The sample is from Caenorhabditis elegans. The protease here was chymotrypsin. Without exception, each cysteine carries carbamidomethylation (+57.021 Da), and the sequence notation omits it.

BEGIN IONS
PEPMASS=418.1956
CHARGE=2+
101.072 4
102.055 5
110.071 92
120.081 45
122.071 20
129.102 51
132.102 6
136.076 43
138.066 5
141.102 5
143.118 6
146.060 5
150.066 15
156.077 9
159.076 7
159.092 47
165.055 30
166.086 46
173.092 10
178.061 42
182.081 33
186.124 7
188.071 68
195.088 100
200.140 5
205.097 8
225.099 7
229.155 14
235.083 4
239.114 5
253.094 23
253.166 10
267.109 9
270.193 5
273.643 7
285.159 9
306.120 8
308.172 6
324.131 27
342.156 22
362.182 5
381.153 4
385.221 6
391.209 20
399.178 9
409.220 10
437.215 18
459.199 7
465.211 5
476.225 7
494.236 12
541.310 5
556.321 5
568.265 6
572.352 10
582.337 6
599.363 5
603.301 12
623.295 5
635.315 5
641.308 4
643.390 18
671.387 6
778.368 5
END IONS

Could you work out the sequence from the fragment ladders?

The uncharged mass of the precursor at m/z 418.1956 (2+) is 834.377 Da.

Take water plus a proton (19.018) as the start and read the y series from the C-terminus:
y1 205.097: +186.079 = W
y2 342.156: +137.059 = H
y3 399.178: +57.022 = G
y5 641.308: +242.130 = maybe E + L/I, or K + N; order not shown
y6 778.368: +137.060 = H
From the last y ion to the whole peptide (MH+): 57.02 = G

The b series is read from the N-terminus and starts from a proton (1.007):
b2 195.088: +194.081 = maybe G + H; order not shown
b3 324.131: +129.043 = E
b4 437.215: +113.084 = L/I
b5 494.236: +57.021 = G
Taking water and the last b ion from MH+ leaves 323.14 = maybe H + W; order not shown

Result: GHELGHW, 834.377 Da (calculated). Telling L from I takes more than these masses.

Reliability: near certain, 99%
Peak labels:
mz,ion
205.097,y1
342.156,y2
399.178,y3
641.308,y5
778.368,y6
195.088,b2
324.131,b3
437.215,b4
494.236,b5
623.295,y5-H2O
306.120,b3-H2O
476.225,b5-H2O
409.220,a4
308.172,internal LGH
102.055,immonium E
110.071,immonium H
159.092,immonium W